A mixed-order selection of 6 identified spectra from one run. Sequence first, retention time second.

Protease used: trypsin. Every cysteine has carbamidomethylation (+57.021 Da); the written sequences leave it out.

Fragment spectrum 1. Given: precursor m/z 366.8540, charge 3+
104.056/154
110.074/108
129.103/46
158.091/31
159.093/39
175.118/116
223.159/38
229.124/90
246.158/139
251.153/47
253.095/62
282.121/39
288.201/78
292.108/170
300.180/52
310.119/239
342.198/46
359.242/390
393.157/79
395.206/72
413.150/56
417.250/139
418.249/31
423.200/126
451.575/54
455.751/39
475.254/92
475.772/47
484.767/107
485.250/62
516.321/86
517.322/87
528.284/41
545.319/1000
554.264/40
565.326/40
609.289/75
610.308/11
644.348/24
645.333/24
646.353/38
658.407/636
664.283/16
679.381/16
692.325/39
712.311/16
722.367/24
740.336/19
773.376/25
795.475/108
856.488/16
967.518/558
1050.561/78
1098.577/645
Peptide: MGDHLWIAR (99%)
Marked peaks:
imm. H	110.074
y1-NH3	158.091
imm. W	159.093
y1	175.118
int HL-CO	223.159
y2	246.158
int HL	251.153
int DH	253.095
int GDH	310.119
y3	359.242
int GDHL	423.200
y7^2+	455.751
y8-H2O^2+	475.254
y4	545.319
y5	658.407
y6	795.475
y8	967.518
Retention time: 32.7 min

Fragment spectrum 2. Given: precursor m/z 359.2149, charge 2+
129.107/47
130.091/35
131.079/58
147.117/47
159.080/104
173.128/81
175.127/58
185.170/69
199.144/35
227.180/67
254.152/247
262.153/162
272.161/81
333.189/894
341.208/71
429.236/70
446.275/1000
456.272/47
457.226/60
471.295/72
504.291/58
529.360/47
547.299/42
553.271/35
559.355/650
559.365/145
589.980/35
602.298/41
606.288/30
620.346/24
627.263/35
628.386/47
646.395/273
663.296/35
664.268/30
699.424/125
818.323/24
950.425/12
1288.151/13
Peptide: ASLLASR (99%)
Marked peaks:
a2	131.079
b2	159.080
int LL	227.180
b3-H2O	254.152
y2	262.153
b3	272.161
y3	333.189
y4-NH3	429.236
y4	446.275
b5	456.272
y5	559.355
y6-H2O	628.386
y6	646.395
Retention time: 19.3 min

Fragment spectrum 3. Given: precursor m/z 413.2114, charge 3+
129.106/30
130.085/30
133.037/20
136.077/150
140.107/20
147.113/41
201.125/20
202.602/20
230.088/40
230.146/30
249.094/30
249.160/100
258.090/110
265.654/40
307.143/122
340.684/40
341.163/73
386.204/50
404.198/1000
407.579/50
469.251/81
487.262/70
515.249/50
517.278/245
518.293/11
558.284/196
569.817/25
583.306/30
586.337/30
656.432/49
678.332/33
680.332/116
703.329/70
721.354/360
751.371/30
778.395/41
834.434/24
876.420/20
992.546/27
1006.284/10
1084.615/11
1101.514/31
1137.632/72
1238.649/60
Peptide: AKGETAYLPCK (99%)
Marked peaks:
y1-NH3	130.085
imm. Y	136.077
y1	147.113
y3^2+	202.602
int PC	258.090
y2	307.143
y5^2+	340.684
b4	386.204
y3	404.198
b5-H2O	469.251
b5	487.262
y4	517.278
b6	558.284
y5	680.332
b7-H2O	703.329
b7	721.354
y6	751.371
b8	834.434
Retention time: 19.1 min

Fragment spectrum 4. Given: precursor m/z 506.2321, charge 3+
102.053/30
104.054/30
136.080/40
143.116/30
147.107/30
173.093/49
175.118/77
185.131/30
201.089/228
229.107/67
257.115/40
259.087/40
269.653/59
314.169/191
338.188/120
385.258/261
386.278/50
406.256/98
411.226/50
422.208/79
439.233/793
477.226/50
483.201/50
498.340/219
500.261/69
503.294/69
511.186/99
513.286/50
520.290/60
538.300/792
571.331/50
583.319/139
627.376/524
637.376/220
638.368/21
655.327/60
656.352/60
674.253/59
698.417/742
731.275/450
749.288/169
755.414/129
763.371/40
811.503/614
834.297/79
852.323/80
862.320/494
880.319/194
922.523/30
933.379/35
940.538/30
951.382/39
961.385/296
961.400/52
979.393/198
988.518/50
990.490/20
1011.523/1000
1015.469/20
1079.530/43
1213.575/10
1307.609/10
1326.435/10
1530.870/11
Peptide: EDFHYGMVVTYR (99%)
Marked peaks:
a1	102.053
imm. M	104.054
y1	175.118
y4^2+	269.653
y2	338.188
y3-NH3	422.208
y3	439.233
b4-H2O	511.186
y4-H2O	520.290
y4	538.300
y5	637.376
b5-H2O	674.253
b6-H2O	731.275
b6	749.288
b7-H2O	862.320
b7	880.319
b8-H2O	961.385
b8	979.393
y8	988.518
Retention time: 40.8 min

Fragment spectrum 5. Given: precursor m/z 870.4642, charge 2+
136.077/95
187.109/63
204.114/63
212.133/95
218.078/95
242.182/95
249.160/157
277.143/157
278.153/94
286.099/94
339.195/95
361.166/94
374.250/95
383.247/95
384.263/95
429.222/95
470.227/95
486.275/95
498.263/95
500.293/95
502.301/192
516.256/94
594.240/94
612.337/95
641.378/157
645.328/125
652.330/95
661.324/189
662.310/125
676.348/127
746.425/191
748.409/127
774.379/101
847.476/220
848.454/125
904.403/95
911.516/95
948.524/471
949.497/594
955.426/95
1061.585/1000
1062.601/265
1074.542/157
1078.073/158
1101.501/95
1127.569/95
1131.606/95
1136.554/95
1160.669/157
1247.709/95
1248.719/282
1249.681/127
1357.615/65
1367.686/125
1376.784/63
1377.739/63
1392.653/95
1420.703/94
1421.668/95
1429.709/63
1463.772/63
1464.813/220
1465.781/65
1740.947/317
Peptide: LYSESVLTTMLQVAGK (99%)
Marked peaks:
imm. Y	136.077
y2-NH3	187.109
a2	249.160
y4	374.250
y5	502.301
b6-H2O	661.324
y7	746.425
b7-H2O	774.379
y8	847.476
y9	948.524
y10	1061.585
y10 isotope	1062.601
y11	1160.669
y12	1247.709
y13	1376.784
y14	1463.772
b13	1465.781
Retention time: 65.8 min

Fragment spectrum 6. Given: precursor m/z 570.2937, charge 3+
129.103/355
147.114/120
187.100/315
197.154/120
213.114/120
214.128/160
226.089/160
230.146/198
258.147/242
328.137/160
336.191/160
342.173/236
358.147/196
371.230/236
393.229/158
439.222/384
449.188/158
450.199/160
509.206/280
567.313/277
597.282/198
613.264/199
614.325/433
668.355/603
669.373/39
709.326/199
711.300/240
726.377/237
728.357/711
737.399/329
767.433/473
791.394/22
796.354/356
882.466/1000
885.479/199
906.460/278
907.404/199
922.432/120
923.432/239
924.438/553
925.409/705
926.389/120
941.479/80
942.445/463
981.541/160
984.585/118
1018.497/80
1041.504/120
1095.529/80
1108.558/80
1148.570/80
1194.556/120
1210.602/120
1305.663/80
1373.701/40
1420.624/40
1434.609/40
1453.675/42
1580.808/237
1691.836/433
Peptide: KELQDNVDVTKYEK (99%)
Marked peaks:
y1-H2O	129.103
y1	147.114
a2	230.146
b2	258.147
b3	371.230
y3	439.222
y4	567.313
b5-NH3	597.282
b5	614.325
y5	668.355
y12^2+	726.377
b6	728.357
y6	767.433
y7	882.466
b8-H2O	924.438
b8-NH3	925.409
b8	942.445
y8	981.541
b9	1041.504
y10	1210.602
y13	1580.808
Retention time: 25.6 min